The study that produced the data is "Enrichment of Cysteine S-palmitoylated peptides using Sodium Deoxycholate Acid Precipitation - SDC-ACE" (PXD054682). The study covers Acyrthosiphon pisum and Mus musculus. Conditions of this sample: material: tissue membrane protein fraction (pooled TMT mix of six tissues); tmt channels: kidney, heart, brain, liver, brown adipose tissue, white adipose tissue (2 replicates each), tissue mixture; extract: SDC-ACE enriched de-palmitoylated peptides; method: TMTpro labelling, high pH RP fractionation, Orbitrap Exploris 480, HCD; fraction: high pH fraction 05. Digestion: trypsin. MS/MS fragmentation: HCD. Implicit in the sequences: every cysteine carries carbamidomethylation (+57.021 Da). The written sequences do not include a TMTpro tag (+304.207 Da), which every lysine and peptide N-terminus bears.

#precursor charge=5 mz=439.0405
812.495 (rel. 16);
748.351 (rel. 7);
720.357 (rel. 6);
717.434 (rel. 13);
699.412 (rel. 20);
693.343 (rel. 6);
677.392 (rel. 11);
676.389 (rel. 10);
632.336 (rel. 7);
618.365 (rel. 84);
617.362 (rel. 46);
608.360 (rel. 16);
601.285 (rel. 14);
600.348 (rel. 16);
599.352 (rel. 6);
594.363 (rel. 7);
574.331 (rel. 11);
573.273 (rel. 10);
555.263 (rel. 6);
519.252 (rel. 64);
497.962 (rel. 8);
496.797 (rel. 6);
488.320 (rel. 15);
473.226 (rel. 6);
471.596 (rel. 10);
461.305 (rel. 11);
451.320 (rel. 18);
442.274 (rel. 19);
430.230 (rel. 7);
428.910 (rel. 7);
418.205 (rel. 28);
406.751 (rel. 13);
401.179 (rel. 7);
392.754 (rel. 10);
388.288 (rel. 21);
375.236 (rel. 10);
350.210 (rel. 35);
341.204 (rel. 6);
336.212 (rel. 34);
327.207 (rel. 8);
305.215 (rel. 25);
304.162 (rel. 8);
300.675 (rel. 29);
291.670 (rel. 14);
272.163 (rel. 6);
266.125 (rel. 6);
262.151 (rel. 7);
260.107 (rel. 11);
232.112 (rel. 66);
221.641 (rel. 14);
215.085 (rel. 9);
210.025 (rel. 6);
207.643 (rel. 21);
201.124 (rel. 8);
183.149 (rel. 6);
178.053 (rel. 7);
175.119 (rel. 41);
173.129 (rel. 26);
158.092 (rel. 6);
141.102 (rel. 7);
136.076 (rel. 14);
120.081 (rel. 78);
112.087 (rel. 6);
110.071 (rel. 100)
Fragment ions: 175.119 (y1 +R), 304.162 (y2 +E), 418.205 (y3 +N), 519.252 (y4 +T), 632.336 (y5 +I), 442.274 (b1 +H), 221.641 (b1^2), 272.163 (b2^2 +T), 600.348 (b3 +G), 300.675 (b3^2), 699.412 (b4 +V), 350.210 (b4^2), 812.495 (b5 +I), 406.751 (b5^2), 574.331 (b8^2 +PTH), 428.910 (b9^3 +H), 471.596 (b10^3 +Q), 158.092 (y1-NH3), 401.179 (y3-NH3), 291.670 (b3-H2O^2), 341.204 (b4-H2O^2), 496.797 (b7-H2O^2), 266.125 (int. HQ), 473.226 (int. PTHH), 601.285 (int. PTHHQ), 748.351 (int. PTHHQF), 110.071 (immonium H), 112.087 (immonium R-NH3), 120.081 (immonium F), 305.215 (cleaved tag)
Peptide: HTGVIPTHHQFITNER
How sure: very high
Alternatives: none found
Mods: only the fixed ones; Monoisotopic mass: 2190.1619 Da; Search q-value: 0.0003; Organism: Mus musculus; Observed mass: 2190.166 Da; Stretches of unproven order: P6-H8